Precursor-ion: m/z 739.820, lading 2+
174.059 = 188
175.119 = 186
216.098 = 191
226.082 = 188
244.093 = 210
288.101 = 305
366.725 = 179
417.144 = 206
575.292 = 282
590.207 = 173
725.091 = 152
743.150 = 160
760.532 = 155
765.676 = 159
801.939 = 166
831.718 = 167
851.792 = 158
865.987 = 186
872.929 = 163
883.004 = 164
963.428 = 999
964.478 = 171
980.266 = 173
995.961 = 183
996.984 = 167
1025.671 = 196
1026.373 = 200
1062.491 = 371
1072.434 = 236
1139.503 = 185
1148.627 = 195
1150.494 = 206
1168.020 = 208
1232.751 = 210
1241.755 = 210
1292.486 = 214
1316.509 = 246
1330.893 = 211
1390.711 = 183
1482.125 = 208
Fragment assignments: 174.059 = b1 | 175.119 = y1 | 288.101 = b2 | 417.144 = b3 | 575.292 = y5 | 963.428 = y8 | 1062.491 = y9
Putative peptide: [Acetyl]-MNEVSWDNQSAR (99%)
Molecular formula: C60H91N19O23S | Calculated mass: 1477.6256 Da | Intensity explained: 29% | Cleavages seen: 6 of 11 | Taxon: Mytilus galloprovincialis | Measured neutral mass: 1477.625 Da | Order not fixed by the main ion series: S5-D7, N8-A11

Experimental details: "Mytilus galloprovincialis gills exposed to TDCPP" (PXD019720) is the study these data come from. The sample was obtained from Mytilus galloprovincialis. Experimental condition: run type: fraction series; material: gills; mixed conditions: control, solvent control (acetone) and TDCPP 10 µg/L at 7 and 28 days; extract: high pH reversed-phase peptide fraction; fraction: fraction 1. Protease used: trypsin. Analysis was carried out on LTQ Orbitrap Elite.